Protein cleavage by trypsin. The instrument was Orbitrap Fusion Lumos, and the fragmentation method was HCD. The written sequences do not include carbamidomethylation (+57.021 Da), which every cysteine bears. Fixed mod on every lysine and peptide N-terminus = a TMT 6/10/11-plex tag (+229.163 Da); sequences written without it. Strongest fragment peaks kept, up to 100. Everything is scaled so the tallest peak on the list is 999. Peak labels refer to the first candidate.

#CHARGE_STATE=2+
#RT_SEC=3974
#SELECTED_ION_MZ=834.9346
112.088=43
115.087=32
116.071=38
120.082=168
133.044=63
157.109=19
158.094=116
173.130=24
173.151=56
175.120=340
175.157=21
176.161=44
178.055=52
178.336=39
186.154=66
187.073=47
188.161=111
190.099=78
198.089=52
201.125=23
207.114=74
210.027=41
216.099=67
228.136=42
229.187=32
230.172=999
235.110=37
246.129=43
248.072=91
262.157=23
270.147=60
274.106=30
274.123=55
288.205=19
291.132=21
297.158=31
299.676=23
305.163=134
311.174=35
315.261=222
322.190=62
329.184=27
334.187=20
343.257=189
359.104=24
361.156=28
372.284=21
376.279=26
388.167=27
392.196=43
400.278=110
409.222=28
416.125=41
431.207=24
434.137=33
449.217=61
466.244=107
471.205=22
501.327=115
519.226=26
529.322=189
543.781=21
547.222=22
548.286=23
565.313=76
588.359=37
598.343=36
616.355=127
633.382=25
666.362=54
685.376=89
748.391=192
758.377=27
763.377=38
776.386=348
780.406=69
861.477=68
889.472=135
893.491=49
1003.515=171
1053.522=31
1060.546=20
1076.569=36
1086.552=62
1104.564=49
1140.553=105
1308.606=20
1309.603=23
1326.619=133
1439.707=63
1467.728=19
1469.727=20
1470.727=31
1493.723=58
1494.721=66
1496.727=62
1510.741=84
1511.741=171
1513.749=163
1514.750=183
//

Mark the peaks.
[(175.120, "y1"), (322.190, "y2"), (409.222, "y3"), (466.244, "y4"), (565.313, "y5"), (666.362, "y6"), (780.406, "y7"), (893.491, "y8"), (1053.522, "y9"), (1140.553, "y10"), (1326.619, "y12"), (343.257, "b1"), (400.278, "b2"), (529.322, "b3"), (616.355, "b4"), (776.386, "b5"), (889.472, "b6"), (1003.515, "b7"), (1104.564, "b8"), (157.109, "y1-H2O"), (158.094, "y1-NH3"), (305.163, "y2-NH3"), (392.196, "y3-NH3"), (449.217, "y4-NH3"), (548.286, "y5-NH3"), (763.377, "y7-NH3"), (1308.606, "y12-H2O"), (1309.603, "y12-NH3"), (598.343, "b4-H2O"), (758.377, "b5-H2O"), (1086.552, "b8-H2O"), (315.261, "a1"), (372.284, "a2"), (501.327, "a3"), (588.359, "a4"), (748.391, "a5"), (861.477, "a6"), (1076.569, "a8"), (173.130, "internal TV-CO"), (187.073, "internal GE"), (198.089, "internal NT-H2O"), (201.125, "internal TV"), (207.114, "internal SF-CO"), (216.099, "internal NT"), (228.136, "internal IN"), (235.110, "internal SF"), (246.129, "internal CI-CO"), (248.072, "internal SC"), (274.106, "internal GES"), (274.123, "internal CI"), (311.174, "internal INT-H2O"), (329.184, "internal INT"), (361.156, "internal SCI"), (388.167, "internal CIN"), (434.137, "internal GESC"), (112.088, "immonium R-NH3"), (120.082, "immonium F"), (133.044, "immonium C(cam)"), (230.172, "tag ion")]

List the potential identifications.
LGESCINTVGSFR
Confidence: 99%

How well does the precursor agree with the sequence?
That is an error of +2.5 ppm, since the calculated m/z is 834.9325.